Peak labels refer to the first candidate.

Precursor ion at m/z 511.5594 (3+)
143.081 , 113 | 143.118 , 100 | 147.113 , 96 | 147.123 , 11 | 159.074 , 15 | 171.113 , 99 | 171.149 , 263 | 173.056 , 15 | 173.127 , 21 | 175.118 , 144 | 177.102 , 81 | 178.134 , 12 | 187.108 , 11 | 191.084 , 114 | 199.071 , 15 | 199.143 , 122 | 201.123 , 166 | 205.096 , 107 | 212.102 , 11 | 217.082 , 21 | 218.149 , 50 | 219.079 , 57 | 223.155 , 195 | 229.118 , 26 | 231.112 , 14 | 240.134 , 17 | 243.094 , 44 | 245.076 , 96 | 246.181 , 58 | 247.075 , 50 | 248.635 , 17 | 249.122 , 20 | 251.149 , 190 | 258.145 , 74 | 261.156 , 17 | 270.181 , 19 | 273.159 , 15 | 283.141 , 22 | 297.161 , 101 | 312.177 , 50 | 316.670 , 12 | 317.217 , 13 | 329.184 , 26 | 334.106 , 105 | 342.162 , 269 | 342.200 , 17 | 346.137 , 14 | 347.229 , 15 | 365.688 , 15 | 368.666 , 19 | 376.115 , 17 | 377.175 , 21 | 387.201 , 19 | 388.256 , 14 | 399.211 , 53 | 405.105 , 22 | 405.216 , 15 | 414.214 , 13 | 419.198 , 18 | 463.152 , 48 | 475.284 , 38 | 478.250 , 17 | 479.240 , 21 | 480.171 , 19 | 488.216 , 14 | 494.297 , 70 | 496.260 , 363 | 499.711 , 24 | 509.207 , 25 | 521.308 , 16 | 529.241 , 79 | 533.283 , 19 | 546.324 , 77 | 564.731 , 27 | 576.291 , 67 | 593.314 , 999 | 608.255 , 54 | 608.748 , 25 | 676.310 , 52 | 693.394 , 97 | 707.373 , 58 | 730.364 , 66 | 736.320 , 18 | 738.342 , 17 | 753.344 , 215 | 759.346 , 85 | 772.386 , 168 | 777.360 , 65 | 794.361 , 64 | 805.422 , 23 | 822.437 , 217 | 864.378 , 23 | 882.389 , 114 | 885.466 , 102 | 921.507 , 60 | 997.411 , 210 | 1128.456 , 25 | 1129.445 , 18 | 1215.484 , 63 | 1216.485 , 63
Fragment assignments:
175.118	y1 +R
312.177	y2 +H
399.211	y3 +S
496.260	y4 +P
248.635	y4^2
593.314	y5 +P
297.161	y5^2
753.344	y6 +C(cam)
377.175	y6^2
882.389	y7 +E
997.411	y8 +D
1128.456	y9 +M
564.731	y9^2
1215.484	y10 +S
205.096	b2 +FG
405.216	b4 +IS
478.250	y4-H2O
479.240	y4-NH3
576.291	y5-NH3
736.320	y6-NH3
368.666	y6-NH3^2
864.378	y7-H2O
387.201	b4-H2O
177.102	a2
240.134	internal GIS-H2O
258.145	internal GIS
334.106	internal SMD
376.115	internal MDE
405.105	internal DEC(cam)
1216.485	y10 iso1
Possible sequences:
  FGISMDEC(cam)PPSHR 0.99
Modified residues: carbamidomethylation on C8
Error: +1.0 ppm
Share of listed intensity explained: 43%
Protein match: DNA-directed RNA polymerase subunit beta (rpoB, Q6MJ09)
Precursor neutral mass: 1531.656 Da

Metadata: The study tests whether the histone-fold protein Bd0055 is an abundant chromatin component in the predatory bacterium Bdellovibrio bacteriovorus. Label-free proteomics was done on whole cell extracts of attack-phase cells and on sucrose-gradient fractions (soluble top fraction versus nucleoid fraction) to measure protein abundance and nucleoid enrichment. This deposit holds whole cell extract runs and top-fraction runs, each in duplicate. Experimental condition: organism: Bdellovibrio bacteriovorus; material: cells; extract: whole cell extract; method: Q Exactive, HCD, 120 min gradient. Proteolytic enzyme: trypsin. Acquired with HCD fragmentation.